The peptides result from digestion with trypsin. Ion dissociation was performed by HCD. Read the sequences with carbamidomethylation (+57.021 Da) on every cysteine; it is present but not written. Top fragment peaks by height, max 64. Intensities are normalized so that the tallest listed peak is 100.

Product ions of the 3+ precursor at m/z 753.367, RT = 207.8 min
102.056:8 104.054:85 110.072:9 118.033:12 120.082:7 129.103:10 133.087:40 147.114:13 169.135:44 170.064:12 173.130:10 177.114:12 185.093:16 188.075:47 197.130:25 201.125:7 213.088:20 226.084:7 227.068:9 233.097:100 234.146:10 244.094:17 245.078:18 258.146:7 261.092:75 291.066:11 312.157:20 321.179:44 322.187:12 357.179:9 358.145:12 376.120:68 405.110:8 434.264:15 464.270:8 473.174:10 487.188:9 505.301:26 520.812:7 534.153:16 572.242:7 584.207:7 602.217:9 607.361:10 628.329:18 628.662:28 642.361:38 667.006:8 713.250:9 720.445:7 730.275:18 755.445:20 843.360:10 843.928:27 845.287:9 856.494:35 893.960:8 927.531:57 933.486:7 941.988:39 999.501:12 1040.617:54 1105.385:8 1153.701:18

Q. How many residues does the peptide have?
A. Length: 20 residues.

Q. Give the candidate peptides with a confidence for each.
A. MEDPVCEN(+0.98)EILATLHAISSK [0.99]

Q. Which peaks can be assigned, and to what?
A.
- y1, 147.114
- y2, 234.146
- y3, 321.179
- y4, 434.264
- y5, 505.301
- y6, 642.361
- y7, 755.445
- y8, 856.494
- y9, 927.531
- y9^2+, 464.270
- y10, 1040.617
- y10^2+, 520.812
- y11, 1153.701
- y15^2+, 843.928
- y17^2+, 941.988
- y17^3+, 628.329
- y18^2+, 999.501
- b2, 261.092
- b3, 376.120
- b4, 473.174
- b5, 572.242
- b9, 1105.385
- y1-H2O, 129.103
- a2, 233.097
- int. PV-CO, 169.135
- int. IS-CO, 173.130
- int. DP-CO, 185.093
- int. PV, 197.130
- int. IS, 201.125
- int. DP, 213.088
- int. ED-H2O, 227.068
- int. ED, 245.078
- int. DPV, 312.157
- int. LHA, 322.187
- int. CEN(+0.98), 405.110
- int. CEN(+0.98)E, 534.153
- int. PVCEN(+0.98)E, 730.275
- imm E, 102.056
- imm M, 104.054
- imm H, 110.072
- y17^3+ 13C, 628.662